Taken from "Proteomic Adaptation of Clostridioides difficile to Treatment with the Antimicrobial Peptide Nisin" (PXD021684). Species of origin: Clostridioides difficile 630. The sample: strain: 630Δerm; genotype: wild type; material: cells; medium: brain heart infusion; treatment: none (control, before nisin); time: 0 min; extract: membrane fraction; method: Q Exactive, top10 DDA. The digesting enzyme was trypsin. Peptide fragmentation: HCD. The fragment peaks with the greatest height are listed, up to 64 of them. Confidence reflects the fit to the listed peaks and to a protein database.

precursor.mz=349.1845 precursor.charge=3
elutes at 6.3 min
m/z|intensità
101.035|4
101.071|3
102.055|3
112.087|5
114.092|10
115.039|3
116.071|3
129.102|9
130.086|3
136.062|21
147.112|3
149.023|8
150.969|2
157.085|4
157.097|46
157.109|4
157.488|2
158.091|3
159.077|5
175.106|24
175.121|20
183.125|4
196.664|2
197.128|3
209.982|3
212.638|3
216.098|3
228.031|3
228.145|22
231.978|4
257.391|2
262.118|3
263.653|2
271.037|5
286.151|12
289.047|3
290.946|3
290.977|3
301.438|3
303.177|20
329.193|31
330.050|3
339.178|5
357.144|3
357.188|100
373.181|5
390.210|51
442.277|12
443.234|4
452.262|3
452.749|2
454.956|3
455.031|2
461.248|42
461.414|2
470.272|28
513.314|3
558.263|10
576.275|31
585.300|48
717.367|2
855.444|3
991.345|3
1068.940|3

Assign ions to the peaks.
175.121 y1 | 303.177 y2 | 390.210 y3 | 461.248 y4 | 576.275 y5 | 228.145 b2 | 357.188 b3 | 470.272 b4 | 585.300 b5 | 157.109 y1-18 | 158.091 y1-17 | 286.151 y2-17 | 373.181 y3-17 | 443.234 y4-18 | 558.263 y5-18 | 339.178 b3-18 | 452.262 b4-18 | 329.193 a3 | 442.277 a4 | 159.077 internal AS | 216.098 internal SQ | 101.071 Q immonium | 102.055 E immonium | 112.087 R-17 immonium

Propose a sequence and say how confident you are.
RAEIDASQR
Match confidence: confident